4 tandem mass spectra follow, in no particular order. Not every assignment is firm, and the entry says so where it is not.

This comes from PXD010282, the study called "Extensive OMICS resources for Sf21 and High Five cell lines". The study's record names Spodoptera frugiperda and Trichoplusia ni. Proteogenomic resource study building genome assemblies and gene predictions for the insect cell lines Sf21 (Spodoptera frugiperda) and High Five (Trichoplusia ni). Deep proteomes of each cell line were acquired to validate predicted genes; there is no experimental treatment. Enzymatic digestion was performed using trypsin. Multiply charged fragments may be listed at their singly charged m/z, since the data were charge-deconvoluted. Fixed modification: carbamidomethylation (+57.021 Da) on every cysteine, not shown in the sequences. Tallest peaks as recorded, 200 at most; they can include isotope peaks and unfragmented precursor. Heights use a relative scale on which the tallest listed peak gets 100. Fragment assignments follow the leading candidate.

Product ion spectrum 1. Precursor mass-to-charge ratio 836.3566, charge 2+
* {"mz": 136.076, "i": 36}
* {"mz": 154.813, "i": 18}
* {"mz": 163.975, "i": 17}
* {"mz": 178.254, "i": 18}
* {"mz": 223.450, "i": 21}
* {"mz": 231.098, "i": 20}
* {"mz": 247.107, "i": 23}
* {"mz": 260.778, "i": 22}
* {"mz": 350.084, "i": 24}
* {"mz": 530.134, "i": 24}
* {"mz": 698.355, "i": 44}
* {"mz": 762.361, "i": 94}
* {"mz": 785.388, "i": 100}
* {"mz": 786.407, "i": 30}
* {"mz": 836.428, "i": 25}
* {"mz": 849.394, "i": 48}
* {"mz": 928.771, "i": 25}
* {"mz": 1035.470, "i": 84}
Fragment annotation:
| m/z | ion |
|---|---|
| 136.076 | imm(Y) |
| 231.098 | internal TE |
| 247.107 | b(2)-H2O+ |
| 698.355 | y(7)-CH4SO+ |
| 762.361 | y(7)+ |
| 785.388 | y(8)-CH4SO+ |
| 849.394 | y(8)+ |
| 1035.470 | y(9)+ |
Best hit: YTEDQWSPM[+15.9949]NTAGR, probability 60%

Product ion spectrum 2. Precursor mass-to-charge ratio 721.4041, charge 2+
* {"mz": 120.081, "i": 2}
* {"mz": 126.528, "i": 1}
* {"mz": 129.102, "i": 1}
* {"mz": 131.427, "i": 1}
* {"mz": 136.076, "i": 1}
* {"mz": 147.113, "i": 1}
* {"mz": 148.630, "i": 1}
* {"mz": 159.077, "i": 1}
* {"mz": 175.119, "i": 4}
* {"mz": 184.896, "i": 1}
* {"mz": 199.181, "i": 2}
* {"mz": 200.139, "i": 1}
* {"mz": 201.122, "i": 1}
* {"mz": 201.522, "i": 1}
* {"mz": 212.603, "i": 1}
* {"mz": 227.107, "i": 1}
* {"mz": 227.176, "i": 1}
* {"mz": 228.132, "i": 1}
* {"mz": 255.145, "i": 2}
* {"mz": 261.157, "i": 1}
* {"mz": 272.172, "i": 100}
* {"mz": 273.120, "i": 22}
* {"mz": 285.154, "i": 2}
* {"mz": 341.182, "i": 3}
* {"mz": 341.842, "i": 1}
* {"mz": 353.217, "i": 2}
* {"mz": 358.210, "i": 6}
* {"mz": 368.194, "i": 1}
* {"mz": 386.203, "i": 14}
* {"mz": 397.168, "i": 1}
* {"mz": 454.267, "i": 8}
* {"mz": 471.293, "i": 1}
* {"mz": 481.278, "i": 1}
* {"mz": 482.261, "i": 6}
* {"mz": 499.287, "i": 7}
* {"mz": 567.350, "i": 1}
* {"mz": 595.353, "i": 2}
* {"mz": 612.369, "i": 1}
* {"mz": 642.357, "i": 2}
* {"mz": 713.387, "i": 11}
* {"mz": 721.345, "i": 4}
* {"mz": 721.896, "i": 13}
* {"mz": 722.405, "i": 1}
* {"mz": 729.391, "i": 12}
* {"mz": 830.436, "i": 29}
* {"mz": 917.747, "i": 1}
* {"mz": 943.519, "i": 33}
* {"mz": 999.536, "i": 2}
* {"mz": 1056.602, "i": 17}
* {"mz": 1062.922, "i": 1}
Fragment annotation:
| m/z | ion |
|---|---|
| 159.077 | b(2)+ |
| 175.119 | y(1)+ |
| 199.181 | internal LL-CO |
| 200.139 | internal NL-CO |
| 227.176 | internal LL |
| 228.132 | internal NL |
| 255.145 | y(2)-NH3+ |
| 272.172 | y(2)+ |
| 273.120 | b(3)+ |
| 285.154 | internal GNL |
| 358.210 | a(4)+ |
| 368.194 | b(4)-H2O+ |
| 386.203 | b(4)+ |
| 471.293 | a(5)+ |
| 481.278 | b(5)-H2O+ |
| 482.261 | b(5)-NH3+ |
| 499.287 | b(5)+ |
| 612.369 | b(6)+ |
| 642.357 | y(6)+ |
| 729.391 | y(7)+ |
| 830.436 | y(8)+ |
| 943.519 | y(9)+ |
| 1056.602 | y(10)+ |
Best hit: TGNLLLTSGVVDPR, probability 99%
Precursor error: +0.0 ppm; Protein match: Protein 4.1 homolog isoform X1 (LOC113494423, A0A7E5VJS5); Order taken from the database: T1-G2, G9-D12

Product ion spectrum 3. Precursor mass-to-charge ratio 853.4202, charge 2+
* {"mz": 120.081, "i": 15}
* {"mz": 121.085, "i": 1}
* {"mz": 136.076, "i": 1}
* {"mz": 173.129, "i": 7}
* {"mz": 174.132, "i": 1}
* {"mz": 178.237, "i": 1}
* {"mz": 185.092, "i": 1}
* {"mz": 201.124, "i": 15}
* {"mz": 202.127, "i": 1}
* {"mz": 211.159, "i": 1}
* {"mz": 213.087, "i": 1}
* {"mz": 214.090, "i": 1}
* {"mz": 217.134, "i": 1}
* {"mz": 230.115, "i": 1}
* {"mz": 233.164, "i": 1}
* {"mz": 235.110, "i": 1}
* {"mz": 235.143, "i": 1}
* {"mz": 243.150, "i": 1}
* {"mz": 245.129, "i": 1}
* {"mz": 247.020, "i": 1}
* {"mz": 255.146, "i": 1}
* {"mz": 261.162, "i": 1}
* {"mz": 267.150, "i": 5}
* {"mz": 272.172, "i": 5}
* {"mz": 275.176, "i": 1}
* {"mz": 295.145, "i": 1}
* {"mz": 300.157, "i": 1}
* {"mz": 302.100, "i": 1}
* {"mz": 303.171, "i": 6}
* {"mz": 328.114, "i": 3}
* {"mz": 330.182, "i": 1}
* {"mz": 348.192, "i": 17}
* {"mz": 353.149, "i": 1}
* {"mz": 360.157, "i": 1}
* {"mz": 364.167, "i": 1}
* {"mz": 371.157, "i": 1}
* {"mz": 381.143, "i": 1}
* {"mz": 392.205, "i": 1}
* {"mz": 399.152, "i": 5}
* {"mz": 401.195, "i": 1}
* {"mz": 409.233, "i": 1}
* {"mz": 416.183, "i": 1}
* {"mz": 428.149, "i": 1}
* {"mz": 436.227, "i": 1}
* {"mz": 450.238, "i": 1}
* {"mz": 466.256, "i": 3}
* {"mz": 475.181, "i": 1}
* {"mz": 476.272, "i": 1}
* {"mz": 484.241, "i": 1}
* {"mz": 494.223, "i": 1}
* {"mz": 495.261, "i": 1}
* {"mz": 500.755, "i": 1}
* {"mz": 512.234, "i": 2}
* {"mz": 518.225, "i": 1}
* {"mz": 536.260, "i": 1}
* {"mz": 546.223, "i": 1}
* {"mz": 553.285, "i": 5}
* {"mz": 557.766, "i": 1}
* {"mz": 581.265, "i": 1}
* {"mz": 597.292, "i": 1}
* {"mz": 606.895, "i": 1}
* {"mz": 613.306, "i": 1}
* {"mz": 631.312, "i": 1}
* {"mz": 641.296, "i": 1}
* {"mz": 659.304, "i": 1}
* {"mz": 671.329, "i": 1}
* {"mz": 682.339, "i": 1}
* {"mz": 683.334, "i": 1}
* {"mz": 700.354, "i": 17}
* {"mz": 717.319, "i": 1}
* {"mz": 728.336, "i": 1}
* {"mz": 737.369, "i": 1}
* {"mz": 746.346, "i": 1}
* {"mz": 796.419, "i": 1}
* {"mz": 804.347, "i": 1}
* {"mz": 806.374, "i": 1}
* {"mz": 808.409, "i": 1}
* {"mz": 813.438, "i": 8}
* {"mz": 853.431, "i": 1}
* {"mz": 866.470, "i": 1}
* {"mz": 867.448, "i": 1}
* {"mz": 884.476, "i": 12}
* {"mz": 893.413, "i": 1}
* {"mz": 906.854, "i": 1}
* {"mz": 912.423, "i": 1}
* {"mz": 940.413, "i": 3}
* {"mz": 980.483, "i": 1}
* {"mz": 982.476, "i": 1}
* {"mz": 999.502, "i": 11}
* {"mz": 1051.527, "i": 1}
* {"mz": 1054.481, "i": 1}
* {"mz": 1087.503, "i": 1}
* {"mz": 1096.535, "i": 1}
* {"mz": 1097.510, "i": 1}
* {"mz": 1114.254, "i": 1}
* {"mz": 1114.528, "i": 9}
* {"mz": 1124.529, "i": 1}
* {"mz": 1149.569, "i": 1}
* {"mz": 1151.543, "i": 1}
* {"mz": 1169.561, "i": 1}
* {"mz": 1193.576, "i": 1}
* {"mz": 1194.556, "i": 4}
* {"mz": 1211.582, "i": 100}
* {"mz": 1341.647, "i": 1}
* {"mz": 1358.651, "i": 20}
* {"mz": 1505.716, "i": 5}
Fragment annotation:
| m/z | ion |
|---|---|
| 120.081 | imm(F) |
| 121.085 | imm(F) iso1 |
| 173.129 | a(2)+ |
| 174.132 | a(2)+ iso1 |
| 185.092 | internal PD-CO |
| 201.124 | b(2)+ |
| 202.127 | b(2)+ iso1 |
| 213.087 | internal PD |
| 214.090 | internal PD iso1 |
| 217.134 | internal FP-CO |
| 233.164 | internal LF-CO |
| 235.110 | internal FS |
| 245.129 | internal FP |
| 255.146 | y(2)-NH3+ |
| 261.162 | internal LF |
| 267.150 | internal FF-CO |
| 272.172 | y(2)+ |
| 295.145 | internal FF |
| 300.157 | internal DAI |
| 302.100 | internal DDA |
| 328.114 | internal PDD |
| 330.182 | b(3)-H2O+ |
| 348.192 | b(3)+ |
| 360.157 | internal FPD |
| 392.205 | y(3)-NH3+ |
| 399.152 | internal PDDA |
| 409.233 | y(3)+ |
| 466.256 | y(4)+ |
| 475.181 | internal FPDD |
| 495.261 | b(4)+ |
| 512.234 | internal PDDAI |
| 536.260 | y(5)-NH3+ |
| 553.285 | y(5)+ |
| 557.766 | y(10)++ |
| 597.292 | y(11)-H2O++ |
| 659.304 | internal PDDAIF |
| 682.339 | y(6)-H2O+ |
| 683.334 | y(6)-NH3+ |
| 700.354 | y(6)+ |
| 796.419 | y(7)-NH3+ |
| 813.438 | y(7)+ |
| 866.470 | y(8)-H2O+ |
| 867.448 | y(8)-NH3+ |
| 884.476 | y(8)+ |
| 893.413 | b(8)+ |
| 982.476 | y(9)-NH3+ |
| 999.502 | y(9)+ |
| 1097.510 | y(10)-NH3+ |
| 1114.528 | y(10)+ |
| 1193.576 | y(11)-H2O+ |
| 1194.556 | y(11)-NH3+ |
| 1211.582 | y(11)+ |
| 1358.651 | y(12)+ |
| 1505.716 | y(13)+ |
Best hit: SLFFPDDAIFSGHPR, probability 99%
Precursor error: -0.1 ppm; Protein match: Glutamate--cysteine ligase (LOC113492726, A0A7E5VCZ2); Order taken from the database: S1-L2, P14-R15

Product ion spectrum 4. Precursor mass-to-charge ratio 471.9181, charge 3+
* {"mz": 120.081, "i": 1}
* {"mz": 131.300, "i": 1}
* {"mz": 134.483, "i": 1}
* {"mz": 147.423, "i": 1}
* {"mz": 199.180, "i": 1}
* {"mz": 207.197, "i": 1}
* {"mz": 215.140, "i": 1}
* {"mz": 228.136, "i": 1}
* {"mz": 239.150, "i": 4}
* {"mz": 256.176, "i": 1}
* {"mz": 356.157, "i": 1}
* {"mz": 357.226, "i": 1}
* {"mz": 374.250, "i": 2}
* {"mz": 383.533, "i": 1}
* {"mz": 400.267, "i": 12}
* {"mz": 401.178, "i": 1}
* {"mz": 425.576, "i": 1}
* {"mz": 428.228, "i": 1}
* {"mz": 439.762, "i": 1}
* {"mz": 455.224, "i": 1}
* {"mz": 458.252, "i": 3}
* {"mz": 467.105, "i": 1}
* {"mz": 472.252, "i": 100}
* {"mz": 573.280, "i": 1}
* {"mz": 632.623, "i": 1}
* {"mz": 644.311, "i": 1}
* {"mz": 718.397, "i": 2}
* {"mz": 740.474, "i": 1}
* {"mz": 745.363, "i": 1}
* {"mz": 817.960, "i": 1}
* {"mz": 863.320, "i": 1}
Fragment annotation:
| m/z | ion |
|---|---|
| 199.180 | a(2)+ |
| 458.252 | y(3)+ |
| 573.280 | y(4)+ |
| 644.311 | y(5)+ |
| 745.363 | y(6)+ |
Best hit: LLEEALTADWPR, probability 90%
Precursor error: +1.8 ppm; Protein match: Ankyrin repeat domain-containing protein 17 isoform X1 (LOC113496677, A0A7E5VUF2); Order taken from the database: L1-L6, W10-R12